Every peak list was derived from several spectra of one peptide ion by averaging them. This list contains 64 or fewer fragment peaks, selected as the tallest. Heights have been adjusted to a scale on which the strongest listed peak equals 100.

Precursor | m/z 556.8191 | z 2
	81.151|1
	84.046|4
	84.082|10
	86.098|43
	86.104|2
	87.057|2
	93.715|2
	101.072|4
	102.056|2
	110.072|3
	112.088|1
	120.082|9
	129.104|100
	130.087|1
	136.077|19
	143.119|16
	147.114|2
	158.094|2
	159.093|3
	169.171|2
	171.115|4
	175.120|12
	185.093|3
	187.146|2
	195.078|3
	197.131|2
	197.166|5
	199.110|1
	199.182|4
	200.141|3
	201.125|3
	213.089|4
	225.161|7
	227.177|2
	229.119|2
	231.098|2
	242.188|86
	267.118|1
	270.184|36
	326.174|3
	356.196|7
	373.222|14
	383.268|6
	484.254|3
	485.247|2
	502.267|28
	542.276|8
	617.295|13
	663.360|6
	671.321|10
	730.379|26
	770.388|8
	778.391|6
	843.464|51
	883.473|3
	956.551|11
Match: (+43.01)-ILLLDEPTR
Probability: 50%
Close rivals: (+43.01)-ILILDEPTR, probability 50%
I/L variants: identical fragment masses.
Fragment ions for the first candidate: 175.12 [y1], 373.22 [y3], 502.27 [y4], 617.30 [y5], 730.38 [y6], 843.46 [y7], 956.55 [y8], 270.18 [b2], 383.27 [b3], 158.09 [y1-NH3], 356.20 [y3-NH3], 484.25 [y4-H2O], 129.10 [a1], 242.19 [a2], 171.12 [internal-PT-CO], 199.11 [internal-PT], 199.18 [internal-LL-CO], 201.13 [internal-LD-CO], 227.18 [internal-LL], 229.12 [internal-LD], 84.05 [imm. E-H2O], 86.10 [imm. L/I], 102.06 [imm. E], 112.09 [imm. R-NH3]

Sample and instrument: organism=Escherichia coli. The experiment used HCD for fragmentation.